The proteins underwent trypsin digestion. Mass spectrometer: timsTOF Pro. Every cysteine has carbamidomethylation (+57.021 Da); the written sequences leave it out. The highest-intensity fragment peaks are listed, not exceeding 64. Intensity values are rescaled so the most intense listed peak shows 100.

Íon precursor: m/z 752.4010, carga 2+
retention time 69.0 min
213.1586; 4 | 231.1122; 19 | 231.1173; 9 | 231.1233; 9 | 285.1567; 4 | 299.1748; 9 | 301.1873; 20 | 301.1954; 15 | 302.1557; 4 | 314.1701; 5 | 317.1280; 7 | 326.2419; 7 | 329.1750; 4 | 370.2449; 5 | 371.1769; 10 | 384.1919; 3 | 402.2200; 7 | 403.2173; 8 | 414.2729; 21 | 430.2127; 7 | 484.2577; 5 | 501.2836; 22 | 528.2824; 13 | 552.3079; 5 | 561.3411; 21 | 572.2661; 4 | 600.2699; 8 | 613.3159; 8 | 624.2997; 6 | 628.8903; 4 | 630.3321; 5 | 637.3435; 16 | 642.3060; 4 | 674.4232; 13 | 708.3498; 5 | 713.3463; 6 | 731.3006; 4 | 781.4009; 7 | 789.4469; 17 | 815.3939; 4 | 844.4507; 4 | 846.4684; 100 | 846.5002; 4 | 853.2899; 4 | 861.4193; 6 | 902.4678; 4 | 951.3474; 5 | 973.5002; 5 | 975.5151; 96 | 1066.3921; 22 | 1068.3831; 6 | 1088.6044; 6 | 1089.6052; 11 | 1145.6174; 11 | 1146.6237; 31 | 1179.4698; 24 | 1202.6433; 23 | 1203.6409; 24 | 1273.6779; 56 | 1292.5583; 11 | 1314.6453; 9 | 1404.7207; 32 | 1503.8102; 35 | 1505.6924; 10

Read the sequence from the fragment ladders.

The precursor m/z of 752.4010 at charge 2+ translates to a neutral mass of 1502.787 Da.

Series: y; read from: C-terminus; start: water plus a proton (19.018):
y 301.1873: +282.1695 = a stretch of undetermined residues
y 414.2729: +113.0856 = L/I
y 561.3411: +147.0682 = F
y 674.4232: +113.0821 = L/I
y 789.4469: +115.0237 = D
y 846.4684: +57.0215 = G
y 975.5151: +129.0467 = E
y 1088.6044: +113.0893 = L/I
y 1145.6174: +57.0130 = G
y 1202.6433: +57.0259 = G
y 1273.6779: +71.0346 = A
y 1404.7207: +131.0428 = M
Last y ion to whole peptide (MH+): 99.07 = V

Take a proton (1.007) as the start and read the b series from the N-terminus:
b2 231.1173: +230.1100 = a gap that could be E + T, or M + V
b3 302.1557: +71.0384 = A

From these steps alone: VMAGGLEGDLFL{282.1695}. Read L as L or I.

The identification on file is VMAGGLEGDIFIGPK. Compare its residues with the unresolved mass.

The gap of 282.1695 is GPK, calculated 282.169.
Its calculated mass is 1502.780 Da, and the precursor gives 1502.787.

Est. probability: 0.99
Peak identities:
  301.1873 y3
  414.2729 y4
  561.3411 y5
  674.4232 y6
  789.4469 y7
  846.4684 y8
  975.5151 y9
  1088.6044 y10
  1145.6174 y11
  1202.6433 y12
  1273.6779 y13
  637.3435 y13(2+)
  1404.7207 y14
  231.1173 b2
  302.1557 b3
  317.1280 int MAGG
  1203.6409 y12 iso1